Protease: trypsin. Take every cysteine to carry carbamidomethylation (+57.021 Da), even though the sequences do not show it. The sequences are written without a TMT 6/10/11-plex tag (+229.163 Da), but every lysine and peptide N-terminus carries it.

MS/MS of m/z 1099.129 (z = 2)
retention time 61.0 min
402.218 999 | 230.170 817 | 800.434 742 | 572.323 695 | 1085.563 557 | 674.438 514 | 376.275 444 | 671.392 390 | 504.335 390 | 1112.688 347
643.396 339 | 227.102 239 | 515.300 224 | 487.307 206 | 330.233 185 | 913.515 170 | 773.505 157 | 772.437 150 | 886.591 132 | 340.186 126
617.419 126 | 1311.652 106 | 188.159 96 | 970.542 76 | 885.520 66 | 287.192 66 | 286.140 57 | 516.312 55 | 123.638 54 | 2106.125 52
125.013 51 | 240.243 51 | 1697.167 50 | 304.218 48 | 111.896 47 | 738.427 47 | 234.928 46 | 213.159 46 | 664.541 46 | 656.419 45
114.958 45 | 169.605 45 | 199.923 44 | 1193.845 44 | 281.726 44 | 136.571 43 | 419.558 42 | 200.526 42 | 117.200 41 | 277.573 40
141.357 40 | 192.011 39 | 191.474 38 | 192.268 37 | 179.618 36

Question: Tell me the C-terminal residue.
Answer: K, lysine.

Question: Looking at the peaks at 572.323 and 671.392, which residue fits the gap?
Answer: Observed difference: 99.069. Matching residue: valine (V). Residue mass: 99.068.

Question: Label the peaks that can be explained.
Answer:
376.275,y1 +K
504.335,y2 +Q
617.419,y3 +I
674.438,y4 +G
773.505,y5 +V
886.591,y6 +L
1112.688,y8 +PE
287.192,b1 +G
402.218,b2 +D
515.300,b3 +L
572.323,b4 +G
671.392,b5 +V
800.434,b6 +E
913.515,b7 +I
970.542,b8 +G
1085.563,b9 +D
1311.652,b11 +PE
487.307,a3
643.396,a5
772.437,a6
885.520,a7
213.159,int. LV
227.102,int. PE
286.140,int. DLG
340.186,int. PEL
230.170,intact tag

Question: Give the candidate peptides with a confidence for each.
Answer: GDLGVEIGDPELVGIQK, probability 99%

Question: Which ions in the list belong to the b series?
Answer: b1, b2, b3, b4, b5, b6, b7, b8, b9 and b11.

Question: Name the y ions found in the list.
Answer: y1, y2, y3, y4, y5, y6 and y8.

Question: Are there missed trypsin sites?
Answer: No site was missed.